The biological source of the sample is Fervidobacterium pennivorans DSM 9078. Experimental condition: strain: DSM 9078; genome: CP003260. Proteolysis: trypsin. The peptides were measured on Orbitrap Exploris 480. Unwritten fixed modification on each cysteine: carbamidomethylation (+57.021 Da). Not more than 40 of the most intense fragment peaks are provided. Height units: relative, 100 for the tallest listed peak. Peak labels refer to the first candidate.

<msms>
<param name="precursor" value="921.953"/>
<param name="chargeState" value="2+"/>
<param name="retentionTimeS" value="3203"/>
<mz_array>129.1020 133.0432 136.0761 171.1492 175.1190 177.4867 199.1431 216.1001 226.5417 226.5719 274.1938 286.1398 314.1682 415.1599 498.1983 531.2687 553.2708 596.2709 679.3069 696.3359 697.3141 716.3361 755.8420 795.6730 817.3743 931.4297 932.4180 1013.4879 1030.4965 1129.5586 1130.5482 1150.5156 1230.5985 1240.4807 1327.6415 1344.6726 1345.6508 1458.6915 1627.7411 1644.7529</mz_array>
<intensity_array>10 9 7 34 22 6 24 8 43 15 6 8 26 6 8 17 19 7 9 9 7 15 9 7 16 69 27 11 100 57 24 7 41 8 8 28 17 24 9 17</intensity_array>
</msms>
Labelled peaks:
y1: 175.1190
y4: 553.2708
y5: 716.3361
y6: 817.3743
y7: 931.4297
y8: 1030.4965
y9: 1129.5586
y10: 1230.5985
y11: 1344.6726
y12: 1458.6915
y14: 1644.7529
b2: 199.1431
b3: 314.1682
y8-NH3: 1013.4879
y11-NH3: 1327.6415
y14-NH3: 1627.7411
b6-NH3: 596.2709
b7-H2O: 696.3359
b7-NH3: 697.3141
a2: 171.1492
internal VDA: 286.1398
immonium Y: 136.0761
Rank 1: VVDANNTVVNTYTNYR [0.99]
Elemental formula: C79H123N23O28; Share of listed intensity explained: 70%; Protein: Uncharacterized protein (Ferpe_0022, H9U9J2); Protein positions: 458-473; Species: Fervidobacterium pennivorans; Residues whose order the peaks leave open: T13-Y15